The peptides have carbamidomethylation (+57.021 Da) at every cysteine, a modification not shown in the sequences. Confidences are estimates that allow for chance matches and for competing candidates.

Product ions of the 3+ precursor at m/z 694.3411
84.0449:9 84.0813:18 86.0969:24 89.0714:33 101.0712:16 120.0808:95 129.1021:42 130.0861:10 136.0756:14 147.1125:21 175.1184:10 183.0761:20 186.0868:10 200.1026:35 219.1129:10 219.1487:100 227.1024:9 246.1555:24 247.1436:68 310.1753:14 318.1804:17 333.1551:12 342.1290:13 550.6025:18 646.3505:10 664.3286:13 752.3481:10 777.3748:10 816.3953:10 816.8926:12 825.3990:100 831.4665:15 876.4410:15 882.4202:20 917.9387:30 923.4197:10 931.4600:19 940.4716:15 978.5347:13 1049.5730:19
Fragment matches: 147.1125 is y1; 646.3505 is y6; 831.4665 is y8; 978.5347 is y9; 1049.5730 is y10; 825.3990 is y15++; 882.4202 is y16++; 917.9387 is y17++; 247.1436 is b2; 318.1804 is b3; 129.1021 is y1-H2O; 130.0861 is y1-NH3; 816.3953 is y15-H2O++; 816.8926 is y15-NH3++; 219.1487 is a2; 186.0868 is int AN; 219.1129 is int FA; 227.1024 is int PE; 333.1551 is int FAN; 342.1290 is int PED; 84.0449 is imm. E-H2O; 84.0813 is imm. K-NH3; 120.0808 is imm. F
Top hit: VFANPEDCVAFGKGENAKK - probable
Precursor error: -1.6 ppm
Explained intensity: 69%
Backbone bonds with an ion: 8 of 18
Taxon: Homo sapiens
Order not fixed by the main ion series: V1-F2, P5-V9, G12-K13, G14-K18

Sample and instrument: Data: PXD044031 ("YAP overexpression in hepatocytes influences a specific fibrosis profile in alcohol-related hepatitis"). Derived from Homo sapiens. The study examines fibrogenesis in severe alcohol-related hepatitis and how YAP-activated hepatocytes influence myofibroblast stimulation. Bulk proteomics compared soluble and insoluble protein fractions of liver tissue from patients with severe alcohol-related hepatitis, alcohol-related cirrhosis and healthy controls. Sample conditions: material: liver tissue; extract: insoluble fraction (RIPA pellet re-extraction). The proteins were cleaved with trypsin. Measured on Q Exactive Plus (HCD).